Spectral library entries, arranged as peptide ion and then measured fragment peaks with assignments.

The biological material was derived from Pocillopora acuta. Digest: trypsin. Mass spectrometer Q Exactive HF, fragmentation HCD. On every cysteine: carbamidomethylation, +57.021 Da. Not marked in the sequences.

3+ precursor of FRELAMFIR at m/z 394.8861
84.045 51 immonium E-H2O
84.081 128
86.097 999 immonium L/I
104.053 253 immonium M
110.071 88
120.081 502 immonium F
129.102 145
132.102 65
136.075 87
147.113 74
175.119 251 y1
199.180 116
201.123 154
233.165 219 internal FI-CO
259.658 132
261.159 104 internal FI
269.161 58
271.175 54 y2-NH3
285.133 54
288.202 172 y2
295.177 68
401.287 56
416.259 69
433.218 127 b3
435.271 406 y3
440.261 109
469.324 59
502.865 61
511.870 139
518.307 85 a4
525.871 62
529.346 209
530.335 116
546.304 166 b4
564.351 157
566.311 218 y4
589.344 118 a5
617.340 293 b5
676.414 97
677.403 123
ID confidence: very strong